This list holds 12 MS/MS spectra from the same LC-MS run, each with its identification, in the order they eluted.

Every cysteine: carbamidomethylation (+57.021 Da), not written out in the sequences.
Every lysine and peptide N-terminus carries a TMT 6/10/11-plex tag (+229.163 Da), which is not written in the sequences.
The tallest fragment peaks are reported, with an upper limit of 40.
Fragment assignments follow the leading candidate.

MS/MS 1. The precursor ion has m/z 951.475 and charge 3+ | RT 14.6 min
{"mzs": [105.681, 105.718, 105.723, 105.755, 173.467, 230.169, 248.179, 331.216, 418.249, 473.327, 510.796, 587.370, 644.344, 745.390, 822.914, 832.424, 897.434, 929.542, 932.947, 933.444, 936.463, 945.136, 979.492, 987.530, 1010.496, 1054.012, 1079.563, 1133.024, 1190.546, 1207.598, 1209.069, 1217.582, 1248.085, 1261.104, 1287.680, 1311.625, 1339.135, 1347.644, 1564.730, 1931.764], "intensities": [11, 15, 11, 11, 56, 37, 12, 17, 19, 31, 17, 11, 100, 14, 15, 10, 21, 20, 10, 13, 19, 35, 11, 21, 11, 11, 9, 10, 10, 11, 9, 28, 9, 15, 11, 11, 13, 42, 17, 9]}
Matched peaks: y2 at 473.327 | y3 at 587.370 | y7 at 987.530 | y10 at 1287.680 | y10^2 at 644.344 | y13^2 at 822.914 | y16^2 at 1010.496 | y17^2 at 1054.012 | y20^2 at 1217.582 | y21^2 at 1261.104 | b1 at 331.216 | b2 at 418.249 | b5 at 745.390 | b6 at 832.424 | b7 at 979.492 | b9 at 1207.598 | b12 at 1564.730 | b15^2 at 932.947 | b19^2 at 1133.024 | y20-17^2 at 1209.069 | p-18^3 at 945.136 | intact tag at 230.169 | b15^2 isotope at 933.444
Best candidate: TSPTESFVENQDGSRPSSENPK picked at isotope +1
Estimated probability: 90%
Competing matches: none
Modifications: only the fixed ones
Elemental formula: C114[13C]8H193N31[15N]2O45
Cleavages seen: 10 of 21
Protein match: GPI-anchored cell surface glycoprotein (CTHT_0026630, G0S6L4)
Order not shown by the fragments: P3-E5, V8-E9, N10-D12, G13-R15, P16-E19, P21-K22

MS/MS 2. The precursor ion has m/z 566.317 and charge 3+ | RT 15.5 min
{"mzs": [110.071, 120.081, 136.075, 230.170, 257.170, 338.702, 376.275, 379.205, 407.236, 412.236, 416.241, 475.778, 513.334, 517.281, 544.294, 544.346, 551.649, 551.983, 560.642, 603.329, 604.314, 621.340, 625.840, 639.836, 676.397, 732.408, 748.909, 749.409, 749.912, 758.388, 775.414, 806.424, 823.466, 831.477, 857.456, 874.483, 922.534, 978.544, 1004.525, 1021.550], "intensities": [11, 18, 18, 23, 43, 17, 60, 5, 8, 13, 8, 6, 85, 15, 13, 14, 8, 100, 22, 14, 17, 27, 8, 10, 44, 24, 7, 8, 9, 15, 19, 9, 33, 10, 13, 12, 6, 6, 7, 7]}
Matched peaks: y1 at 376.275 | y2 at 513.334 | y2^2 at 257.170 | y3 at 676.397 | y3^2 at 338.702 | y6 at 1004.525 | b6 at 806.424 | H immonium at 110.071 | Y immonium at 136.075 | intact tag at 230.170
Best candidate: AGVAYDVNYHK picked at isotope +2
Estimated probability: 95%
Competing matches: none
Modifications: only the fixed ones
Elemental formula: C72[13C]8H121N17[15N]2O21
Cleavages seen: 5 of 10
Protein match: Peptide hydrolase (CTHT_0000910, G0RYX4)
Order not shown by the fragments: A1-Y5, V7-N8

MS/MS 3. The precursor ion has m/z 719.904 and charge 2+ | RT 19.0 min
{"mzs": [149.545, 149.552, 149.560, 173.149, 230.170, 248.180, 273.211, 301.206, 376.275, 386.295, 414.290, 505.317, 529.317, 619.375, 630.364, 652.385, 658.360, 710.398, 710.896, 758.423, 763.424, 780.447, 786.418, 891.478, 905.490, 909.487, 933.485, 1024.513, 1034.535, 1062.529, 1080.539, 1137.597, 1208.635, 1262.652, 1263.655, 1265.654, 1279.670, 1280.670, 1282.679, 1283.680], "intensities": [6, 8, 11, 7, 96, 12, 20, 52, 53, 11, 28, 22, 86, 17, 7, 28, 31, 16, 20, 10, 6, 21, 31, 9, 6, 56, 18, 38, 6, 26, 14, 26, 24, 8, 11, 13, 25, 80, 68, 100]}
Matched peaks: y1 at 376.275 | y2 at 505.317 | y3 at 652.385 | y4 at 780.447 | y5 at 909.487 | y6 at 1024.513 | y7 at 1137.597 | b1 at 301.206 | b2 at 414.290 | b3 at 529.317 | b4 at 658.360 | b5 at 786.418 | b6 at 933.485 | b7 at 1062.529 | y4-17 at 763.424 | y5-18 at 891.478 | a1 at 273.211 | a2 at 386.295 | a4 at 630.364 | a5 at 758.423 | a6 at 905.490 | a7 at 1034.535 | p-18^2 at 710.398 | intact tag at 230.170 | p-18^2 isotope at 710.896
Best candidate: AIDEQFEK picked at isotope +1
Estimated probability: 99%
Competing matches: none
Modifications: only the fixed ones
Elemental formula: C59[13C]8H106N12[15N]2O20
Cleavages seen: 7 of 7
Protein match: Peroxisomal membrane protein PEX14 (CTHT_0043690, G0S8W7)
Order not shown by the fragments: none

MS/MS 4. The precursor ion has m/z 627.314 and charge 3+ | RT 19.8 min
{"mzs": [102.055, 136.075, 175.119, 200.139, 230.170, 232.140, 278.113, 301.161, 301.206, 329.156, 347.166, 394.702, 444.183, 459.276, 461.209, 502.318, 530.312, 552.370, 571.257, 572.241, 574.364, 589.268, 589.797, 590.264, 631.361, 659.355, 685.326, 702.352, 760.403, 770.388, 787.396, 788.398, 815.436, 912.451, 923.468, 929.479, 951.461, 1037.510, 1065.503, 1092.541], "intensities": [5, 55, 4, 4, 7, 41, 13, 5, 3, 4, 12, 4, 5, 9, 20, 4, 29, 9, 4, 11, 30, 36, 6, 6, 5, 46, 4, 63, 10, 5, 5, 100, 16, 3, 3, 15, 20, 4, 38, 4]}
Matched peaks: y1 at 175.119 | y2 at 232.140 | y3 at 347.166 | y4 at 461.209 | y5 at 589.268 | y6 at 702.352 | y7 at 815.436 | y8 at 929.479 | y9 at 1092.541 | b1 at 301.206 | b3 at 459.276 | b4 at 530.312 | b5 at 659.355 | b6 at 788.398 | b7 at 951.461 | b8 at 1065.503 | y3-18 at 329.156 | y4-17 at 444.183 | y5-17 at 572.241 | y6-17 at 685.326 | y8-17 at 912.451 | b6-18 at 770.388 | a4 at 502.318 | a5 at 631.361 | a6 at 760.403 | a7 at 923.468 | a8 at 1037.510 | int(YN) at 278.113 | E immonium at 102.055 | Y immonium at 136.075 | intact tag at 230.170
Best candidate: ATGAEEYNILQNN[Deamidated]GR
Estimated probability: 99%
Competing matches: none
Modifications: deamidation on N13
Elemental formula: C76[13C]4H127N22[15N]O29
Cleavages seen: 13 of 14
Protein match: Adenosine 5'-monophosphoramidase HNT1 (CTHT_0017560, G0S2K6)
Order not shown by the fragments: T2-G3

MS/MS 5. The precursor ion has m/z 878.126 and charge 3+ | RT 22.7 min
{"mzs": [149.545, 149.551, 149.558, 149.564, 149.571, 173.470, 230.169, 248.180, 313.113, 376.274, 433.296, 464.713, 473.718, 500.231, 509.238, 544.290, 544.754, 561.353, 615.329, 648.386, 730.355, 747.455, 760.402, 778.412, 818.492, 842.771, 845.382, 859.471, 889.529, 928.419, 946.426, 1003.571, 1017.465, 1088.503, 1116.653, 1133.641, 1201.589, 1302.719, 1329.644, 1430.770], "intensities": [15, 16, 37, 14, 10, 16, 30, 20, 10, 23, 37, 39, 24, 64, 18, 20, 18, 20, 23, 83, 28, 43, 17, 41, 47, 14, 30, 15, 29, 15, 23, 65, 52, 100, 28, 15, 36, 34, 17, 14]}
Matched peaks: y1 at 376.274 | y2 at 433.296 | y3 at 561.353 | y4 at 648.386 | y5 at 747.455 | y6 at 818.492 | y7 at 889.529 | y8 at 1003.571 | y9 at 1116.653 | y11 at 1302.719 | y12 at 1430.770 | b4 at 544.290 | b5 at 615.329 | b6 at 730.355 | b7 at 845.382 | b8 at 946.426 | b9 at 1017.465 | b10 at 1088.503 | b11 at 1201.589 | b12 at 1329.644 | b8-18 at 928.419 | intact tag at 230.169
Best candidate: GDAAADDTAALQN[Deamidated]AINAAVSQGK picked at isotope +1
Estimated probability: 85%
Competing matches: none
Modifications: deamidation on N13
Elemental formula: C104[13C]8H185N29[15N]2O41
Cleavages seen: 18 of 22
Protein match: Exo-beta-1,3-glucanase-like protein (CTHT_0043120, G0SAQ5)
Order not shown by the fragments: G1-A4, N13-A14

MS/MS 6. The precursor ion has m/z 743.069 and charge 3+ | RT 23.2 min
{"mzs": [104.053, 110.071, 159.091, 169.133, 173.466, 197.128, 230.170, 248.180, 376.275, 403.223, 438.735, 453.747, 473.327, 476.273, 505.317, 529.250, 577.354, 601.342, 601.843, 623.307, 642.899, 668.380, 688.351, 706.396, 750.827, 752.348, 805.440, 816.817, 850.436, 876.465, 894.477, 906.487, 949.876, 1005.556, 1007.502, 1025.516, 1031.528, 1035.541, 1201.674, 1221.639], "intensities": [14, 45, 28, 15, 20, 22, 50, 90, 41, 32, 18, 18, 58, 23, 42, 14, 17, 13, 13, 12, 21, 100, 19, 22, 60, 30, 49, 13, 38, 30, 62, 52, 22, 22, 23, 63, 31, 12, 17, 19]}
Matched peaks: y1 at 376.275 | y2 at 505.317 | y3 at 668.380 | y4 at 805.440 | y4^2 at 403.223 | y5 at 906.487 | y5^2 at 453.747 | y6 at 1005.556 | y8 at 1201.674 | y8^2 at 601.342 | b3 at 577.354 | b4 at 706.396 | b6 at 894.477 | b7 at 1025.516 | b9 at 1221.639 | b6-18 at 876.465 | b7-18 at 1007.502 | int(PV-28) at 169.133 | int(PV) at 197.128 | M immonium at 104.053 | H immonium at 110.071 | intact tag at 230.170 | y8^2 isotope at 601.843
Best candidate: TFVETSMPVVTHYEK picked at isotope +1
Estimated probability: 99%
Competing matches: none
Modifications: only the fixed ones
Elemental formula: C96[13C]8H162N20[15N]2O29S
Cleavages seen: 10 of 14
Protein match: Uridylate kinase (CTHT_0054350, G0SBP9)
Order not shown by the fragments: T1-V3, T5-S6, P8-V9

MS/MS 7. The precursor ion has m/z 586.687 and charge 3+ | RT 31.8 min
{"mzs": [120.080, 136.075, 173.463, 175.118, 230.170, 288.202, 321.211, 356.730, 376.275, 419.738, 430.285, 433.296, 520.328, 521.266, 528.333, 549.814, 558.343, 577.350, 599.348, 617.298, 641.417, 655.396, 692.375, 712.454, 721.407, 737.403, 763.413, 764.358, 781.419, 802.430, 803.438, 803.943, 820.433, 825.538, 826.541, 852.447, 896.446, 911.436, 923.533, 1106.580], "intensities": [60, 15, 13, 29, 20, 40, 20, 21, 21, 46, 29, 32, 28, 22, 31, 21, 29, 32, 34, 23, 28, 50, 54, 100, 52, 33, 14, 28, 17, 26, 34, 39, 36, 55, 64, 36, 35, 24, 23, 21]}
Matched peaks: y1 at 376.275 | y2 at 433.296 | y3 at 520.328 | y4 at 577.350 | y5 at 692.375 | y6 at 763.413 | y7 at 820.433 | b3 at 528.333 | b4 at 641.417 | b5 at 712.454 | b6 at 825.538 | y7-18 at 802.430 | intact tag at 230.170
Best candidate: GQILALLGAN[Deamidated]GSGK
Estimated probability: 99%
Competing matches: none
Modifications: deamidation on N10
Elemental formula: C72[13C]8H138N18[15N]2O23
Cleavages seen: 11 of 13
Protein match: ABC transporter domain-containing protein (CTHT_0043490, G0S8U8)
Order not shown by the fragments: G1-I3

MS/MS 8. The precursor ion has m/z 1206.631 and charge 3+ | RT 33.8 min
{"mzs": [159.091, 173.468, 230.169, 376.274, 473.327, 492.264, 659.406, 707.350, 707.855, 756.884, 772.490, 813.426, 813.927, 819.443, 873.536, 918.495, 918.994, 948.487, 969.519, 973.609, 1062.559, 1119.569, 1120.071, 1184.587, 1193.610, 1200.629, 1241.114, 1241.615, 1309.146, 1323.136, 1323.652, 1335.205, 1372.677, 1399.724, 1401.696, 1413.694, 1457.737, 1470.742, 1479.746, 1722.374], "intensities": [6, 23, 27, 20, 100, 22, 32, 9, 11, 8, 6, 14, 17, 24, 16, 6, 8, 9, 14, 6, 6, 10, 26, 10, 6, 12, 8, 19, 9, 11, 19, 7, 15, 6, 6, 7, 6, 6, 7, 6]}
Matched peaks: y1 at 376.274 | y2 at 473.327 | y3 at 659.406 | y4 at 772.490 | y5 at 873.536 | y20^2 at 1335.205 | y21^2 at 1399.724 | b2 at 492.264 | b5 at 819.443 | b6 at 948.487 | b10 at 1413.694 | b10^2 at 707.350 | b11^2 at 756.884 | b12^2 at 813.426 | b14^2 at 918.495 | b17^2 at 1119.569 | b19^2 at 1241.615 | b20^2 at 1323.136 | b21^2 at 1372.677 | b23^2 at 1479.746 | b23-18^2 at 1470.742 | W immonium at 159.091 | intact tag at 230.169 | b10^2 isotope at 707.855 | b12^2 isotope at 813.927 | b14^2 isotope at 918.994 | b17^2 isotope at 1120.071
Best candidate: FDLVDEHGRDVLPLTWDEN[Deamidated]YVTLWPK picked at isotope +1
Estimated probability: 90%
Competing matches: none
Modifications: deamidation on N19
Elemental formula: C163[13C]8H252N36[15N]2O48
Cleavages seen: 15 of 25
Protein match: Hydrolase-like protein (CTHT_0049390, G0SB94)
Order not shown by the fragments: F1-D2, L3-D5, H7-D10, P13-L14, T15-D17, E18-N19

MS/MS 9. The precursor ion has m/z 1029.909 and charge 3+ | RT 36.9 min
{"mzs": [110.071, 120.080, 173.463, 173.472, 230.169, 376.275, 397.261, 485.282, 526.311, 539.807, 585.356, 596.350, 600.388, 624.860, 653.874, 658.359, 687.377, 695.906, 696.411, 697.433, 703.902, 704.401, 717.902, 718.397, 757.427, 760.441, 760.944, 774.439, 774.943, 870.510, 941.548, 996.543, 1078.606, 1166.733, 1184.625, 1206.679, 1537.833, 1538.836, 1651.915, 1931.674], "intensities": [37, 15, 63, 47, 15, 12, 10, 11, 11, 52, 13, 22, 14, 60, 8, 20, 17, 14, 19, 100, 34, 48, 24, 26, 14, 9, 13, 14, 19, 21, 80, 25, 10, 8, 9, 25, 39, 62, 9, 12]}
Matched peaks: y6 at 697.433 | y9 at 996.543 | y11 at 1206.679 | y14 at 1537.833 | b4 at 658.359 | b5 at 757.427 | b6 at 870.510 | b7 at 941.548 | b8 at 1078.606 | b8^2 at 539.807 | b9^2 at 596.350 | b10^2 at 624.860 | b11^2 at 717.902 | b12^2 at 774.439 | H immonium at 110.071 | F immonium at 120.080 | intact tag at 230.169 | b11^2 isotope at 718.397 | b12^2 isotope at 774.943 | y14 isotope at 1538.836
Best candidate: DLAEVLAHIGWIPSFPLPSDPALIQR picked at isotope +3
Estimated probability: 99%
Competing matches: none
Modifications: only the fixed ones
Elemental formula: C142[13C]4H227N34[15N]O38
Cleavages seen: 12 of 25
Protein match: AB hydrolase-1 domain-containing protein (CTHT_0018080, G0S2Q4)
Order not shown by the fragments: D1-E4, P13-F15, P16-L17, P18-D20, P21-R26

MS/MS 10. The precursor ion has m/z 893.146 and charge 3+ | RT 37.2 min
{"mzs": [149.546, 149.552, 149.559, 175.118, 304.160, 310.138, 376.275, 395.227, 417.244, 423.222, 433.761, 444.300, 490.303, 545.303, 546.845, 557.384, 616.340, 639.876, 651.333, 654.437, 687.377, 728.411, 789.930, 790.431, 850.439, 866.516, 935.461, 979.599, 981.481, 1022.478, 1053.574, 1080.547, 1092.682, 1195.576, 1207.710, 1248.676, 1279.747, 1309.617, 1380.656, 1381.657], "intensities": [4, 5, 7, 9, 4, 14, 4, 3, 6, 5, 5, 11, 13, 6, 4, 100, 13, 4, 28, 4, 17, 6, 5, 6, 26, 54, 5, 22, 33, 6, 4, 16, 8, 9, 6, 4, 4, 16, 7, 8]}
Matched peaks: y1 at 175.118 | y2 at 304.160 | y3 at 417.244 | y4 at 545.303 | y5 at 616.340 | y6 at 687.377 | y7 at 850.439 | b2 at 444.300 | b3 at 557.384 | b4 at 654.437 | b6 at 866.516 | b7 at 979.599 | b8 at 1092.682 | b9 at 1207.710 | int(PPD) at 310.138 | int(LPPD) at 423.222 | int(PPDILD) at 651.333
Best candidate: TLLPPDILDAANDVM[Oxidation]YAAQLER picked at isotope +3
Estimated probability: 90%
Competing matches: none
Modifications: oxidation on M15
Elemental formula: C115[13C]4H193N28[15N]O38S
Cleavages seen: 14 of 21
Protein match: N(6)-L-threonylcarbamoyladenine synthase (CTHT_0059790, G0SEV0)
Order not shown by the fragments: T1-L2, P5-D6, A10-M15

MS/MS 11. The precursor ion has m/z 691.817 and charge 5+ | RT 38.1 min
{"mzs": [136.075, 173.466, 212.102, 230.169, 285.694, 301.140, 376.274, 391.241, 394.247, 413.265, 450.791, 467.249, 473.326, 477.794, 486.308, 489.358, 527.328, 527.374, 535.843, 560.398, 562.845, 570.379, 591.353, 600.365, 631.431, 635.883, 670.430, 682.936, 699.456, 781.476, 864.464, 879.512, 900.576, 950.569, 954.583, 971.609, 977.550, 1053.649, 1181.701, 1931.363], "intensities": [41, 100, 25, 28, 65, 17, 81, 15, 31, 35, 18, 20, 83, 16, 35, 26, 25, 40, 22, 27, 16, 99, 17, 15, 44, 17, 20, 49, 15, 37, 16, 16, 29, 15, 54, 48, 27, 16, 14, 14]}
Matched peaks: y1 at 376.274 | y2 at 473.326 | y3 at 570.379 | y3^2 at 285.694 | y5 at 781.476 | y5^2 at 391.241 | y11^2 at 879.512 | b3 at 527.374 | b6 at 900.576 | b7 at 971.609 | b9-18 at 1181.701 | int(PN) at 212.102 | int(KDLL) at 699.456 | Y immonium at 136.075 | intact tag at 230.169
Best candidate: LIAYPIAVEALSLIYN[Deamidated]KDLLPNPPK picked at isotope +1
Estimated probability: 90%
Competing matches: none
Modifications: deamidation on N16
Elemental formula: C156[13C]12H272N31[15N]3O42
Cleavages seen: 8 of 24
Protein match: Maltose/maltodextrin-binding periplasmic protein (malE, P0AEX9)
Order not shown by the fragments: L1-A3, Y4-I6, V8-I14, Y15-L20, P21-N22

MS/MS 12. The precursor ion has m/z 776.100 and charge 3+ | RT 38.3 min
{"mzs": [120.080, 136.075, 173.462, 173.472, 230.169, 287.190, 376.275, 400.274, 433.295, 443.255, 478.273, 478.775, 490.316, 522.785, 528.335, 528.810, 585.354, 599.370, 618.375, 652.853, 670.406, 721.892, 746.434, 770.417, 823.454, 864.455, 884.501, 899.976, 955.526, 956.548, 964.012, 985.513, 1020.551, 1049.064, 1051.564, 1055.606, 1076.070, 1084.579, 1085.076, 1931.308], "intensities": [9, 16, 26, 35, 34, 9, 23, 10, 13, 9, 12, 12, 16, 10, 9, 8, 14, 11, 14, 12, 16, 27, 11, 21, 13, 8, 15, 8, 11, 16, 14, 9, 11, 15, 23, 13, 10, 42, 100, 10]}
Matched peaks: y1 at 376.275 | y2 at 490.316 | y3 at 618.375 | y4 at 746.434 | y10^2 at 721.892 | y13^2 at 864.455 | y14^2 at 899.976 | y15^2 at 964.012 | y16^2 at 1020.551 | b1 at 287.190 | b2 at 400.274 | b3 at 528.335 | b4 at 599.370 | b5 at 670.406 | b7 at 884.501 | p-17^3 at 770.417 | Y immonium at 136.075 | intact tag at 230.169
Best candidate: GIQAAVDAVVEYLQQNK with a sodium ion in place of a proton (+21.982 Da); the site is not settled
Estimated probability: 90%
Competing matches: none
Protein match: Mitochondrial heat shock protein 60-like protein (CTHT_0006080, G0RYB3)

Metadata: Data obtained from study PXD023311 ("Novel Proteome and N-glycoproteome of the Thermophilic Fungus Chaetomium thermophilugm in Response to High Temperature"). Sampled organism(s): Thermochaetoides thermophila. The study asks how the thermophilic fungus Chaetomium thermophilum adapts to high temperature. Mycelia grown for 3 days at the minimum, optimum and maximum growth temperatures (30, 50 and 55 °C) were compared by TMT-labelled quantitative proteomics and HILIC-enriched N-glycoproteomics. Conditions of this sample: strain: CGMCC 3.17990; material: mycelium; medium: CCM medium; time: 3 days growth; temperature: 30, 50 and 55 °C mixed in one TMT set; fraction: 6. The proteins had been digested by trypsin. Fragmentation by HCD; spectra measured on Q Exactive Plus.